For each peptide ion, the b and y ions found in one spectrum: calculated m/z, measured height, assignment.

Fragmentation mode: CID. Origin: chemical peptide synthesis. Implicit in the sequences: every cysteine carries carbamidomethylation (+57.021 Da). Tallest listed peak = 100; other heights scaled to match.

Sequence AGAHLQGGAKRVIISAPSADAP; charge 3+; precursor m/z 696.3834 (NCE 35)
557.2566;3 = y6
628.2937;4 = y7
630.3702;3 = b13^2
686.9122;3 = b14^2
730.4282;1 = b15^2
765.9468;11 = b16^2
814.4732;4 = b17^2
857.9892;6 = b18^2
893.5078;10 = b19^2
951.0212;46 = b20^2
986.5398;100 = b21^2

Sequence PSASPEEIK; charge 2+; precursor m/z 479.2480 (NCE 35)
147.1128;4 = y1
185.0921;20 = b2
256.1292;7 = b3
260.1969;30 = y2
308.1711;2 = y5^2
343.1612;15 = b4
351.6871;2 = y6^2
389.2395;6 = y3
440.2140;26 = b5
518.2820;2 = y4
569.2566;6 = b6
615.3348;49 = y5
698.2991;32 = b7
702.3668;41 = y6
773.4039;100 = y7
811.3832;9 = b8
860.4360;72 = y8

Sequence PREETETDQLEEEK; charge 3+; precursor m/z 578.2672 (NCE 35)
254.1611;3 = b2
276.1554;12 = y2
307.1506;3 = b5^2
324.1660;3 = y5^2
371.6719;29 = b6^2
383.2037;3 = b3
388.1953;7 = y6^2
405.1980;21 = y3
422.1958;32 = b7^2
445.7087;12 = y7^2
479.7093;57 = b8^2
496.2326;36 = y8^2
512.2463;12 = b4
534.2406;100 = y4
543.7385;49 = b9^2
560.7538;18 = y9^2
600.2806;29 = b10^2
611.2777;3 = y10^2
613.2940;13 = b5
647.3246;65 = y5
664.8019;40 = b11^2
729.3232;31 = b12^2
740.3203;1 = y12^2
742.3366;43 = b6
775.3832;37 = y6
793.8445;39 = b13^2
843.3843;14 = b7
890.4102;27 = y7
958.4113;11 = b8
991.4578;21 = y8
1086.4698;3 = b9

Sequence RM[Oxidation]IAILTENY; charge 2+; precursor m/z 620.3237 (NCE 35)
182.0812;7 = y1
296.1241;32 = y2
304.1438;2 = b2
408.2440;20 = b7^2
417.2278;8 = b3
425.1667;19 = y3
472.7653;19 = b8^2
488.2650;19 = b4
526.2144;48 = y4
529.7868;76 = b9^2
601.3490;100 = b5
639.2985;61 = y5
714.4331;94 = b6
752.3825;10 = y6
815.4808;46 = b7
823.4196;5 = y7
936.5037;1 = y8
944.5234;51 = b8
1058.5663;10 = b9

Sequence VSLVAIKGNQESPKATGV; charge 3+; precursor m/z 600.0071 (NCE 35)
187.1077;2 = b2
300.1918;6 = b3
399.2602;10 = b4
458.7404;1 = y9^2
470.2973;6 = b5
505.8033;4 = b10^2
544.2725;9 = y11^2
570.3246;5 = b11^2
572.3402;11 = y6
583.3813;6 = b6
608.3200;6 = y12^2
613.8406;3 = b12^2
659.3723;12 = y7
664.8621;37 = y13^2
700.3806;100 = y14^2
711.4763;3 = b7
749.9149;66 = y15^2
761.9330;6 = b15^2
788.4149;5 = y8
806.4568;51 = y16^2
812.4568;19 = b16^2
840.9676;26 = b17^2
849.9729;15 = y17^2
882.5407;1 = b9

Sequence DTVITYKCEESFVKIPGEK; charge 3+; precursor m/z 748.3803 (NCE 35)
217.0819;2 = b2
316.1503;6 = b3
333.1768;3 = y3
385.7422;3 = y7^2
429.2344;4 = b4
430.2296;36 = y4
459.2764;4 = y8^2
502.7924;13 = y9^2
530.2820;3 = b5
543.3137;16 = y5
555.7604;2 = b9^2
567.3137;8 = y10^2
620.2817;2 = b10^2
631.8350;2 = y11^2
663.7977;2 = b11^2
671.4086;19 = y6
693.3454;3 = b6
711.8503;15 = y12^2
737.3320;3 = b12^2
770.4771;15 = y7
775.8978;13 = y13^2
786.8661;2 = b13^2
857.4294;32 = y14^2
907.9533;100 = y15^2
917.5455;6 = y8
955.9821;8 = b16^2
964.4953;63 = y16^2
981.4710;2 = b8
984.4928;1 = b17^2
1004.5775;8 = y9
1014.0295;18 = y17^2
1049.0140;6 = b18^2
1110.5135;5 = b9
1133.6201;2 = y10
1239.5562;8 = b10
1326.5883;2 = b11
1473.6566;1 = b12
1572.7251;2 = b13

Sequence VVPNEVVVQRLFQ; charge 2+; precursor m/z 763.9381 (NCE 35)
294.1448;4 = y2
539.2824;2 = b5
560.8273;2 = b10^2
563.3300;4 = y4
617.3693;4 = b11^2
638.3508;3 = b6
664.8697;100 = y11^2
691.3886;15 = y5
737.4192;3 = b7
790.4570;5 = y6
836.4876;2 = b8
889.5254;5 = y7
964.5462;3 = b9
988.5938;2 = y8
1120.6473;2 = b10
1233.7313;9 = b11
1328.7321;2 = y11
1380.7998;4 = b12

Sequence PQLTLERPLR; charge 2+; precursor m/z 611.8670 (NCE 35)
175.1190;21 = y1
226.1186;61 = b2
288.2030;4 = y2
339.2027;27 = b3
385.2558;76 = y3
392.2454;3 = y6^2
440.2504;13 = b4
442.7693;13 = y7^2
468.2691;4 = b8^2
499.3113;35 = y8^2
524.8111;42 = b9^2
541.3569;100 = y4
553.3344;18 = b5
563.3406;24 = y9^2
670.3995;14 = y5
682.3770;30 = b6
783.4835;11 = y6
838.4781;48 = b7
884.5312;20 = y7
935.5309;3 = b8
997.6153;18 = y8
1048.6150;68 = b9
1125.6738;1 = y9

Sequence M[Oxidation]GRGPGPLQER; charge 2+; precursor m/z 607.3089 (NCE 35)
175.1190;17 = y1
205.0641;2 = b2
258.1234;5 = b5^2
286.6341;2 = b6^2
304.1616;27 = y2
335.1605;2 = b7^2
350.1928;2 = y6^2
361.1653;24 = b3
398.7192;10 = y7^2
418.1867;17 = b4
427.2299;5 = y8^2
432.2201;15 = y3
455.7318;17 = b9^2
505.2805;29 = y9^2
515.2395;7 = b5
520.2531;15 = b10^2
533.7913;15 = y10^2
545.3042;17 = y4
572.2609;17 = b6
642.3569;17 = y5
669.3137;2 = b7
699.3784;12 = y6
782.3978;22 = b8
796.4312;41 = y7
853.4526;100 = y8
910.4564;32 = b9
1039.4989;68 = b10
1066.5752;7 = y10

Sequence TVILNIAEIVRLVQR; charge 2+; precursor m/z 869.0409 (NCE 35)
303.1775;6 = y2
314.2074;15 = b3
402.2459;8 = y3
427.2915;8 = b4
442.2954;18 = y7^2
506.8167;9 = y8^2
515.3300;34 = y4
541.3344;13 = b5
542.3353;8 = y9^2
598.8773;22 = y10^2
611.8795;12 = b11^2
654.4185;43 = b6
655.8988;21 = y11^2
668.4216;2 = b12^2
671.4311;6 = y5
712.4408;15 = y12^2
717.9557;2 = b13^2
725.4556;11 = b7
768.9828;23 = y13^2
770.4995;11 = y6
781.9850;3 = b14^2
818.5170;7 = y14^2
854.4982;10 = b8
883.5836;23 = y7
967.5823;4 = b9
1012.6262;6 = y8
1066.6506;100 = b10
1083.6633;22 = y9
1196.7473;5 = y10
1222.7518;18 = b11
1310.7903;6 = y11
1335.8358;10 = b12
1423.8744;5 = y12
1434.9043;19 = b13
1536.9584;4 = y13
1562.9629;36 = b14

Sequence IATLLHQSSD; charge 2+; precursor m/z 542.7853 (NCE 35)
185.1284;21 = b2
221.0768;19 = y2
286.1761;15 = b3
287.1168;2 = y5^2
308.1089;6 = y3
325.2052;4 = b6^2
343.6588;2 = y6^2
389.2345;8 = b7^2
399.2602;27 = b4
400.2009;5 = y7^2
432.7505;26 = b8^2
436.1674;15 = y4
450.7247;32 = y8^2
476.2665;63 = b9^2
486.2433;16 = y9^2
512.3442;35 = b5
573.2263;41 = y5
649.4032;21 = b6
686.3104;50 = y6
777.4617;18 = b7
799.3945;26 = y7
864.4938;41 = b8
900.4421;100 = y8
951.5258;11 = b9
971.4792;10 = y9

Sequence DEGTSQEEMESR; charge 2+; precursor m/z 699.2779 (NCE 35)
245.0768;17 = b2
262.1510;23 = y2
302.0983;7 = b3
391.1936;30 = y3
403.1460;27 = b4
454.6925;4 = y7^2
490.1780;6 = b5
498.2086;6 = y8^2
522.2341;41 = y4
548.7324;5 = y9^2
577.2432;59 = y10^2
618.2366;13 = b6
641.7644;9 = y11^2
651.2767;47 = y5
747.2792;16 = b7
780.3193;63 = y6
876.3218;15 = b8
908.3778;37 = y7
995.4099;100 = y8
1007.3622;16 = b9
1096.4575;12 = y9
1136.4048;24 = b10
1153.4790;32 = y10
1223.4369;8 = b11

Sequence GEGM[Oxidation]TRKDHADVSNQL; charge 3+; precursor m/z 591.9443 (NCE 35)
260.1605;1 = y2
446.2031;3 = b8^2
461.2354;1 = y4
499.7305;13 = y9^2
514.7325;3 = b9^2
550.2511;4 = b10^2
560.3038;5 = y5
563.7780;1 = y10^2
607.7646;4 = b11^2
648.2770;3 = b6
657.2988;15 = b12^2
700.8148;19 = b13^2
757.8362;43 = b14^2
765.8701;3 = y13^2
794.3808;3 = y14^2
821.8655;100 = b15^2